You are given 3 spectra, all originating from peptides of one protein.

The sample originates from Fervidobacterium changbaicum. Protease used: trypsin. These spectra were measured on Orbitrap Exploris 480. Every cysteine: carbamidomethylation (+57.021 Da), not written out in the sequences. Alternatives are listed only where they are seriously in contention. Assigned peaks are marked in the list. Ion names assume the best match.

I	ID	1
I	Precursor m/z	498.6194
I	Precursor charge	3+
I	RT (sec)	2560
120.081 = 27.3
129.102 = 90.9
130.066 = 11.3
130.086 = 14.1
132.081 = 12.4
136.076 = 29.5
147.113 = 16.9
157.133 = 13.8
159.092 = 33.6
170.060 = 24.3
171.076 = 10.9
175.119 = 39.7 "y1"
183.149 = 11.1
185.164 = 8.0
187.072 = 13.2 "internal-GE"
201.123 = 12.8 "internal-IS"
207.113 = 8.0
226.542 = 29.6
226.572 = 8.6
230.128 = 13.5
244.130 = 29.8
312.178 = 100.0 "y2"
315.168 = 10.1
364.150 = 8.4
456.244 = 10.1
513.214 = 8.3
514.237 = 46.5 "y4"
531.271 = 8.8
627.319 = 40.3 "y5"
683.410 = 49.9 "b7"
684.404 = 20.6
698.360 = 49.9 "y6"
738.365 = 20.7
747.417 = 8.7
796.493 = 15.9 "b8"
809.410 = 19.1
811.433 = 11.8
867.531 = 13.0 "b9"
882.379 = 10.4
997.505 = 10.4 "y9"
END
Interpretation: KVIGVGEIAISDHR [almost certain]

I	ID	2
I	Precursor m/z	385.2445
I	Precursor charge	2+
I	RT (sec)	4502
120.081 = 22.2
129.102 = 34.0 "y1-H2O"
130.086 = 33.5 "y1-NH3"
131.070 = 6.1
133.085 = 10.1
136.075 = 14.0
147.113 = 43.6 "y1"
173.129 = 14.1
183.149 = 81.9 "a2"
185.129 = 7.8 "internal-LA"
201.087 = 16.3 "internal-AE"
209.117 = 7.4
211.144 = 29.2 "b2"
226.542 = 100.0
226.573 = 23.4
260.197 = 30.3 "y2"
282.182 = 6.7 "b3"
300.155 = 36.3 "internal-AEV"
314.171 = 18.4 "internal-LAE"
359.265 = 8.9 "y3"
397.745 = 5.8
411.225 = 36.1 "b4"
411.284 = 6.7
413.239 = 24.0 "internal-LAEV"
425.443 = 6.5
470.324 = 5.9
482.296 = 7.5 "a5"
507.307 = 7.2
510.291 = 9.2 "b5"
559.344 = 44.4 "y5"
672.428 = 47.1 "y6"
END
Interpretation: PLAEVLK [almost certain]

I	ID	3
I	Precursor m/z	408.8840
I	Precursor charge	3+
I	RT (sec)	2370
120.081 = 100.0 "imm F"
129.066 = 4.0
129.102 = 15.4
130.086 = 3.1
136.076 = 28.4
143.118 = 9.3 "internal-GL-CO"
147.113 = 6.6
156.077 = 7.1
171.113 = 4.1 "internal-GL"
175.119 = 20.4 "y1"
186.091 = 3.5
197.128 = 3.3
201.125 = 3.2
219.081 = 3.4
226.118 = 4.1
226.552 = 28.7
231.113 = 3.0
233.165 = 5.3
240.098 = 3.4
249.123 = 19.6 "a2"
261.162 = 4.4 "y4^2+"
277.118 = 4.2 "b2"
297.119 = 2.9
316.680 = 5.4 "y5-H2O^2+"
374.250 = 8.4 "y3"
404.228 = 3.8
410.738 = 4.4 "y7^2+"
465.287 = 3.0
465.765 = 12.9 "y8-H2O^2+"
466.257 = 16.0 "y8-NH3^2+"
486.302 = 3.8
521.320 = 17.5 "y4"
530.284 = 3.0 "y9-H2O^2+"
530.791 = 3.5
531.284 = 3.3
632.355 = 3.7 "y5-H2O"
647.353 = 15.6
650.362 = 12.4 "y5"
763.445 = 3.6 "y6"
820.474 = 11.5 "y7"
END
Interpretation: FEQGLEFAKR [almost certain]

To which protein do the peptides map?
Isoaspartyl dipeptidase (CBS1_05680, A0ABX5QS25).

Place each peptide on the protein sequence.
KVIGVGEIAISDHR (150-163), FEQGLEFAKR (232-241), PLAEVLK (323-329).

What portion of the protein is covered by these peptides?
31 of the 387 residues, or 8%.